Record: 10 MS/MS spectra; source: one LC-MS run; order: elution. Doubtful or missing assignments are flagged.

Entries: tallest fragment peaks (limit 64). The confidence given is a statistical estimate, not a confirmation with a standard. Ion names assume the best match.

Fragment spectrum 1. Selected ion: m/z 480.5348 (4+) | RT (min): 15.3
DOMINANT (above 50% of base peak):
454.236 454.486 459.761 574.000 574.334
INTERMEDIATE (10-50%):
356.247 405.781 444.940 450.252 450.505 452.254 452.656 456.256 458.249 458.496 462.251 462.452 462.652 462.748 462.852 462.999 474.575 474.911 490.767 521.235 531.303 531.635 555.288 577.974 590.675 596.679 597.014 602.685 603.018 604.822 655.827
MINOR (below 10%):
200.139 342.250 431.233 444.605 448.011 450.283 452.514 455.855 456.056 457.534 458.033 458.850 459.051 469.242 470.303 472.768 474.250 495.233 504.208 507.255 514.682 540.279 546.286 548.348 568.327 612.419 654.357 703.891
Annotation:
200.139	b2
356.247	b7(2+)
405.781	b8(2+)
462.251	y8(2+)
470.303	b9(2+)
490.767	y9(2+)
531.303	y15(3+)
531.635	y15(3+) isotope
546.286	y10-H2O(2+)
548.348	b11(2+)
555.288	y10(2+)
574.000	y16(3+)
574.334	y16(3+) isotope
596.679	b17(3+)
597.014	b17(3+) isotope
604.822	y11(2+)
612.419	b6
654.357	y12(2+)
703.891	y13(2+)
Peptide call: AKKGKVVVEGVNQGQKHL
ID confidence: 99%
Not ruled out: none found
Precursor error: -0.6 ppm; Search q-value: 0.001; Species: Chlamydomonas reinhardtii

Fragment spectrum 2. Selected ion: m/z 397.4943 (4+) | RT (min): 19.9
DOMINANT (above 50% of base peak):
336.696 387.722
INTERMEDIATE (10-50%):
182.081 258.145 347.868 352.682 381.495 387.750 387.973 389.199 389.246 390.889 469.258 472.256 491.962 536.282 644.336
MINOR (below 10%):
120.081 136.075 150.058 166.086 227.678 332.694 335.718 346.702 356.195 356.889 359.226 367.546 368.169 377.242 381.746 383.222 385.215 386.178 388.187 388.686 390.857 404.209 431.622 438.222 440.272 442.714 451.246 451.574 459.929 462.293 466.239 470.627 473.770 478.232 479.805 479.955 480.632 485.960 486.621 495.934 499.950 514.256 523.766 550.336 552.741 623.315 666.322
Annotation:
120.081	immonium F
332.694	b5(2+)
377.242	y6(2+)
381.495	precursor-CH4SO(4+)
381.746	precursor-CH4SO(4+) isotope
431.622	y11(3+)
440.272	b11(3+)
462.293	y8(2+)
480.632	y12(3+)
485.960	b12(3+)
536.282	b4
Peptide call: FM(+15.99)IKKAVSIRKHL
ID confidence: 90%
Not ruled out: none found
Precursor error: -0.6 ppm; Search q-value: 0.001; Species: Chlamydomonas reinhardtii

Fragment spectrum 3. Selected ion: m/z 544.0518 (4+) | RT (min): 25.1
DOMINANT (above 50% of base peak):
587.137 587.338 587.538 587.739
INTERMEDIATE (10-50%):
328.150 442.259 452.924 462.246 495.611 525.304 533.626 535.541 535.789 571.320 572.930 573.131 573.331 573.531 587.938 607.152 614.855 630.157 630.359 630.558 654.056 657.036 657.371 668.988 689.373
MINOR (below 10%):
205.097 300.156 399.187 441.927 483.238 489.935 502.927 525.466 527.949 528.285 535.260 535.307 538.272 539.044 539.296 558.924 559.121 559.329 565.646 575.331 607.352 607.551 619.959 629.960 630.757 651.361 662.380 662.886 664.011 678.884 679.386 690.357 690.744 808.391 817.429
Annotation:
205.097	y1
452.924	b12(3+)
462.246	y3
495.611	b13(3+)
533.626	b14(3+)
571.320	b15(3+)
575.331	y4
614.855	b11(2+)
657.036	b17(3+)
657.371	b17(3+) isotope
678.884	b12(2+)
679.386	b12(2+) isotope
689.373	y5
817.429	y6
Peptide call: LRSKTKLSDAQQQNITRW
ID confidence: 90%
Not ruled out: none found
Precursor error: +0.8 ppm; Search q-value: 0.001

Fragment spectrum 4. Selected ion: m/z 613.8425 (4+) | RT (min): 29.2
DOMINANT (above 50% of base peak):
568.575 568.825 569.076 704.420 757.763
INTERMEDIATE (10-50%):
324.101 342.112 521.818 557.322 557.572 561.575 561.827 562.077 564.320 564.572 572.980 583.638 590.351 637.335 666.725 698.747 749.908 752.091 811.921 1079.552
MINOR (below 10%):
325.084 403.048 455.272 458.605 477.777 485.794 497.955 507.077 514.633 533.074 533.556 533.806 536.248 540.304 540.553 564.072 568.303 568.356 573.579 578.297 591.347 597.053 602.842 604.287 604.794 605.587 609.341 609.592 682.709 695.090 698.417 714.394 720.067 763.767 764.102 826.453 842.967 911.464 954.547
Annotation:
324.101	y2-H2O
342.112	y2
455.272	b4
458.605	b13(3+)
477.777	b9(2+)
514.633	b15(3+)
568.356	b5
590.351	b11(2+)
609.341	precursor-H2O(4+)
609.592	precursor-NH3(4+)
637.335	y11(2+)
666.725	b19(3+)
704.420	b20(3+)
749.908	y13(2+)
757.763	b21(3+)
826.453	b8
911.464	y7
954.547	b9
1079.552	y9
Peptide call: VRQAINSGKPKPPPATKNILC(+57.02)Y
ID confidence: 90%
Not ruled out: none found
Precursor error: -0.5 ppm; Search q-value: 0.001; Species: Chlamydomonas reinhardtii

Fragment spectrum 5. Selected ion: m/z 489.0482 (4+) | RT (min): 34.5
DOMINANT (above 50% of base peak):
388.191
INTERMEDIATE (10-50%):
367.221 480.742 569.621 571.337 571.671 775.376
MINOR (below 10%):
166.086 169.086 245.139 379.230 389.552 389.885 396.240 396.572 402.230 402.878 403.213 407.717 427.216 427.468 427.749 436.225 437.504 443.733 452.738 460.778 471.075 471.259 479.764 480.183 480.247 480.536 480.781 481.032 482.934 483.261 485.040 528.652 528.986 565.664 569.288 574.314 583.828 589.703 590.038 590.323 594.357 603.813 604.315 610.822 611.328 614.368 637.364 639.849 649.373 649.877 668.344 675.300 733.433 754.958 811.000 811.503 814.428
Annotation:
460.778	y16(4+)
528.652	y14(3+)
528.986	y14(3+) isotope
571.337	y15(3+)
571.671	y15(3+) isotope
811.000	b15(2+)
811.503	b15(2+) isotope
Peptide call: IKQVRNSGVVKVQAIKW
ID confidence: 45%
Not ruled out: none found

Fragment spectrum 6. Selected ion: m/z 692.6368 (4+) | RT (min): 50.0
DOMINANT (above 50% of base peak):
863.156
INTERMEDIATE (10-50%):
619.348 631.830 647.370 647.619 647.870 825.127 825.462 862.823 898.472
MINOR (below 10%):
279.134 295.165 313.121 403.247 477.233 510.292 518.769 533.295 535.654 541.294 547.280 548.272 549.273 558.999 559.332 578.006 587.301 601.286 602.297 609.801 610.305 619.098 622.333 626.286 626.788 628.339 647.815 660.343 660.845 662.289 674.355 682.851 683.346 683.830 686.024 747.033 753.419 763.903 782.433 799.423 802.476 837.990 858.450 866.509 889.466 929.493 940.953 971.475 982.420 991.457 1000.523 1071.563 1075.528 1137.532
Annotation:
295.165	y2
510.292	y4
518.769	y9(2+)
547.280	y10(2+)
558.999	b16(3+)
559.332	b16(3+) isotope
578.006	b17(3+)
753.419	b22(3+)
782.433	b23(3+)
802.476	b15(2+)
825.127	b24(3+)
825.462	b24(3+) isotope
837.990	b16(2+)
862.823	b25(3+)
863.156	b25(3+) isotope
866.509	b17(2+)
Peptide call: KAKRHTPGFIVTPAVAGPNDTVSKLY
ID confidence: 90%
Not ruled out: none found
Precursor error: +0.0 ppm; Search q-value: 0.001; Species: Chlamydomonas reinhardtii

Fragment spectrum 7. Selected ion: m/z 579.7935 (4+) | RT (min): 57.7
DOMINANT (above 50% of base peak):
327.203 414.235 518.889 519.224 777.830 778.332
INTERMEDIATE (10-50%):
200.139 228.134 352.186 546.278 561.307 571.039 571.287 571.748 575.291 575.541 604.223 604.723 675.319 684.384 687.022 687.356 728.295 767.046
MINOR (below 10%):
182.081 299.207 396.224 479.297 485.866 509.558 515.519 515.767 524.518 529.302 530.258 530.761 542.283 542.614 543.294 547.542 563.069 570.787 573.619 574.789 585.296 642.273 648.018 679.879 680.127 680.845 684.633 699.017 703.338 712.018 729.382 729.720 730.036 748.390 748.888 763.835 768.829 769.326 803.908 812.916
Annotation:
515.519	y16(4+)
515.767	y16(4+) isotope
546.278	y4
575.291	precursor-H2O(4+)
575.541	precursor-NH3(4+)
675.319	y5
687.022	y16(3+)
687.356	y16(3+) isotope
730.036	y17(3+)
748.390	b12-NH3(2+)
748.888	b12-NH3(2+) isotope
803.908	y12(2+)
812.916	b13-NH3(2+)
Peptide call: QEPNLQNKKVFWEEGQRW
ID confidence: 90%
Not ruled out: none found
Precursor error: +0.1 ppm; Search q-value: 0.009; Species: Chlamydomonas reinhardtii

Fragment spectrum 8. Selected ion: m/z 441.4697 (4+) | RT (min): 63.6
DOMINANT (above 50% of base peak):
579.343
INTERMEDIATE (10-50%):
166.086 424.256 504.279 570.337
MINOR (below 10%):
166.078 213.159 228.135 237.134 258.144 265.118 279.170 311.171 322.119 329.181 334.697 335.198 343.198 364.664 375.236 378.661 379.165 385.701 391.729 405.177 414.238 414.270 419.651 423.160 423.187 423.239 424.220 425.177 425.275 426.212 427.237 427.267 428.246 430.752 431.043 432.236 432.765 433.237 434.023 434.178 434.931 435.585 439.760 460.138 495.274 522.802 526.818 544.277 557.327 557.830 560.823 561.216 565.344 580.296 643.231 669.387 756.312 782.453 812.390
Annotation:
166.086	y1
322.119	b6(2+)
375.236	y6(2+)
378.661	b7(2+)
423.160	b4-H2O
430.752	y7-H2O(2+)
434.178	b8-H2O(2+)
439.760	y7(2+)
495.274	y8-H2O(2+)
504.279	y8(2+)
560.823	y9(2+)
643.231	b6
756.312	b7
Peptide call: DSHTSDLEEISRKVF
ID confidence: 90%
Not ruled out: none found
Precursor error: -2.1 ppm; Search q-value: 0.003; Species: Chlamydomonas reinhardtii

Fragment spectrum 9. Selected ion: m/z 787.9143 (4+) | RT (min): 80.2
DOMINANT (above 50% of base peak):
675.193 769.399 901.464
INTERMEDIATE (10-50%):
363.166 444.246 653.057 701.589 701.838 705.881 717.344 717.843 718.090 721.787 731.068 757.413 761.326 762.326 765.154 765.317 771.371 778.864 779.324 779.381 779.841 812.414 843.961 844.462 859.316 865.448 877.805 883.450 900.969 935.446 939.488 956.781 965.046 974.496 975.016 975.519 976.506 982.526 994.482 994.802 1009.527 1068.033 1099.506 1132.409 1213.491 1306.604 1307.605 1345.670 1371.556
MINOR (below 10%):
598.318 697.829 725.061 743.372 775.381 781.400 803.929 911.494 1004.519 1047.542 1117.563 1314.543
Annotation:
843.961	y16(2+)
844.462	y16(2+) isotope
865.448	b16(2+)
900.969	b17(2+)
939.488	b27(3+)
974.496	b18(2+)
994.482	b19-NH3(2+)
1004.519	b9
Peptide call: FSNAIRESVKSENPGIAFGEVGKVIGEKW
ID confidence: 60%
Not ruled out: none found

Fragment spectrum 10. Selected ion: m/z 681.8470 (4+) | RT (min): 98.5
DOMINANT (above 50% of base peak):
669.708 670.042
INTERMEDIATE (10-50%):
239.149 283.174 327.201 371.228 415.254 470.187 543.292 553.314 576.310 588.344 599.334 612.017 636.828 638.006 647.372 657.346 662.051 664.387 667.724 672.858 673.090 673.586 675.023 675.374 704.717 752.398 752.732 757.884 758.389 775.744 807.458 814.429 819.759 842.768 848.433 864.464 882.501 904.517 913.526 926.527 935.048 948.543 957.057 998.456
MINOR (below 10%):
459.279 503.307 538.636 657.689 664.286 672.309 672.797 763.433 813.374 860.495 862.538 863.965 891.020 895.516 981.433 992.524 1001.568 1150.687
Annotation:
327.201	internal LVN
470.187	y4
543.292	b14(3+)
576.310	b15(3+)
638.006	b17(3+)
752.398	b21(3+)
752.732	b21(3+) isotope
757.884	b13(2+)
758.389	b13(2+) isotope
813.374	y8
814.429	b14(2+)
848.433	b24(3+)
863.965	b15(2+)
864.464	b15(2+) isotope
981.433	y10-NH3
998.456	y10
Peptide call: RNIKTIAEC(+57.02)LADELVNAAKGSSNSY
ID confidence: 90%
Not ruled out: none found
Precursor error: +1.5 ppm; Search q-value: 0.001; Species: Chlamydomonas reinhardtii

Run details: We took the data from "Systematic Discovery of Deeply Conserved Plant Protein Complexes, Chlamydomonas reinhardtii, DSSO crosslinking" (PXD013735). Sampled organism(s): Chlamydomonas reinhardtii. The sample: run type: fraction series; strain: UTEX 90; material: whole-cell native extract; treatment: DSSO crosslinking (0.5 mM, 1 hour); extract: size exclusion chromatography fraction of native extract; fraction: SEC fraction 15. The digesting enzyme was chymotrypsin. The instrument in this experiment was Orbitrap Fusion Lumos; ions were fragmented by CID.